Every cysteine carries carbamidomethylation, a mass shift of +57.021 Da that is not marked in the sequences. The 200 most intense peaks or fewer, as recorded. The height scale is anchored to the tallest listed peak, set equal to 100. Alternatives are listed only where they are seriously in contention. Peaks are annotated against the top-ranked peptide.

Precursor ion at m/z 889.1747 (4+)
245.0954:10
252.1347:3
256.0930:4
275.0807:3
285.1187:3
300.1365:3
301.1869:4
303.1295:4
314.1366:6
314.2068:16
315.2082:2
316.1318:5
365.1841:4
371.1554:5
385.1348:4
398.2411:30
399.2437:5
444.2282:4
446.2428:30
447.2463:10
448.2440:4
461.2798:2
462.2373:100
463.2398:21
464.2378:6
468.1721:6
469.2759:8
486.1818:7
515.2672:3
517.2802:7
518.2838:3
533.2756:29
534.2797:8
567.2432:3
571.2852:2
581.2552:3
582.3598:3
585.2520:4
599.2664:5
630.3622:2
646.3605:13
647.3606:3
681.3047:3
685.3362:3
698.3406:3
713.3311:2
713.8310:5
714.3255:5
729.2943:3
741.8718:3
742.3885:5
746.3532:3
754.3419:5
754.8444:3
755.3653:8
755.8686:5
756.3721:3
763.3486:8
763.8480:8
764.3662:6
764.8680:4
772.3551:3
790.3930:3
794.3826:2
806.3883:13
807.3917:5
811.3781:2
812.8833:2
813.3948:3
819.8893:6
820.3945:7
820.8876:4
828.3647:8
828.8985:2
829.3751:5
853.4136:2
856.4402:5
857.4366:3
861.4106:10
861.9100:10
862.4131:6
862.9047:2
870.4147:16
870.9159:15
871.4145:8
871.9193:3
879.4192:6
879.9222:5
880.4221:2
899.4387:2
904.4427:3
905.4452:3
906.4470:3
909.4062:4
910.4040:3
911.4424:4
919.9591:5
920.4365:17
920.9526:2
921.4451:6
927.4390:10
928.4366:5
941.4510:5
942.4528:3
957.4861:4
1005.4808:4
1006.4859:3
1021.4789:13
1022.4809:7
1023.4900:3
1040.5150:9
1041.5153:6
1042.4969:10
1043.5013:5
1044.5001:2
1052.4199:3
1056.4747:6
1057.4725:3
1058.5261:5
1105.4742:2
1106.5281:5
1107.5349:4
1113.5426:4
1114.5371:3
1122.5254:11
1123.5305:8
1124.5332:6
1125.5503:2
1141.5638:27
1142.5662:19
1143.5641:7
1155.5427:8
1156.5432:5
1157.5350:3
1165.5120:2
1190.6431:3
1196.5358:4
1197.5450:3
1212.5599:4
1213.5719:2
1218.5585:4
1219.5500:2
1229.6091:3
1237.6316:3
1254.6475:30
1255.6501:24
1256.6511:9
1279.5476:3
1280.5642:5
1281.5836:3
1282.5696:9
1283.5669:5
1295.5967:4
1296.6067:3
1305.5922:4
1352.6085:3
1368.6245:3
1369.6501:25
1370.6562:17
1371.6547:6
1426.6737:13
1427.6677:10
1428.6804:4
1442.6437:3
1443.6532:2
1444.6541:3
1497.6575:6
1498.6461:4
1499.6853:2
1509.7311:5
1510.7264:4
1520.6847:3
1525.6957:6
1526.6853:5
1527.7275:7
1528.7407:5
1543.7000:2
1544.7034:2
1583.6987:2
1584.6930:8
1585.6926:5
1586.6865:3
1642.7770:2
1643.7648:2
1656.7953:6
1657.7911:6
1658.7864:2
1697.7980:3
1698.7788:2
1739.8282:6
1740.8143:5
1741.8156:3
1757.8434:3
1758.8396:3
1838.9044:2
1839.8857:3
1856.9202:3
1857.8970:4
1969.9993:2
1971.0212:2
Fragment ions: 462.24 y4 | 398.24 y4-CH4SO | 1254.65 b11 | 533.28 y5 | 1141.56 b10 | 1369.65 b12 | 1255.65 b11 isotope | 463.24 y4 isotope | 1142.57 b10 isotope | 920.44 y8 | 1370.66 b12 isotope | 314.21 b3 | 870.41 b16-H2O^2+ | 870.92 b16-H2O^2+ isotope | 646.36 y6 | 806.39 y7 | 1021.48 y9 | 1426.67 b13 | 1122.53 y10 | 1427.67 b13 isotope | 1042.50 b9 | 245.10 internal PM(ox) | 1282.57 y11 | 1256.65 b11 2nd isotope | 871.41 b16-H2O^2+ 2nd isotope | 755.37 b14-H2O^2+ | 469.28 y5-CH4SO | 1584.69 y15 | 1123.53 y10 isotope | 534.28 y5 isotope | 1022.48 y9 isotope | 820.39 b15-NH3^2+ | 1143.56 b10 2nd isotope | 1527.73 b14 | 1371.65 b12 2nd isotope | 764.37 b14^2+ | 1657.79 b15 isotope | 879.42 b16^2+ | 1124.53 y10 2nd isotope | 1739.83 b16-H2O | 1497.66 y14 | 921.45 y8 isotope | 1656.80 b15 | 819.89 b15-H2O^2+ | 1509.73 b14-H2O | 755.87 b14-H2O^2+ isotope | 1528.74 b14 isotope | 1043.50 b9 isotope | 399.24 y4-CH4SO isotope | 856.44 y8-CH4SO | 1283.57 y11 isotope | 879.92 b16^2+ isotope | 807.39 y7 isotope | 742.39 y7-CH4SO | 1585.69 y15 isotope | 919.96 b17-H2O^2+ | 1058.53 y10-CH4SO | 316.13 internal APM(ox) | 1428.68 b13 2nd isotope | 365.18 y3 | 301.19 y3-CH4SO | 1510.73 b14-H2O isotope | 764.87 b14^2+ isotope | 957.49 y9-CH4SO | 1305.59 y25-NH3^2+ | 444.23 y4-H2O | 1218.56 y11-CH4SO | 303.13 internal SGAS | 871.92 b16-H2O^2+ 3rd isotope | 647.36 y6 isotope | 1023.49 y9 2nd isotope | 1856.92 b17 | 685.34 b12^2+ | 756.37 b14-H2O^2+ 2nd isotope | 1586.69 y15 2nd isotope | 1757.84 b16 | 582.36 y6-CH4SO | 1237.63 b11-NH3 | 1697.80 y16 | 857.44 y8-CH4SO isotope | 1758.84 b16 isotope | 275.08 internal NC | 1520.68 y15-CH4SO | 880.42 b16^2+ 2nd isotope | 571.29 b10^2+ | 1658.79 b15 2nd isotope | 1044.50 b9 2nd isotope | 461.28 b4 | 315.21 b3 isotope | 1970.00 b18 | 1838.90 b17-H2O | 828.90 b15^2+
Assignment: TIVFNTNHDVLDGTETVISGASCTTNCLAPM(ox)AK (almost certain)
Formula: C148H241N41O54S3 | Bond coverage: 22 of 32 | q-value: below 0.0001 | Precursor neutral mass: 3552.670 Da

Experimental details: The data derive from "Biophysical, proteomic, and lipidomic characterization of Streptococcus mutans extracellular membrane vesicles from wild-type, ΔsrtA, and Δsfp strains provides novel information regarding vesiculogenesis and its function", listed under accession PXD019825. The sample is from Streptococcus mutans serotype C. Sample details: material: cytoplasmic membrane; medium: Terleckyj defined medium; genotype: sfp deletion. Enzymatic digestion was performed using trypsin. Run on Q Exactive HF.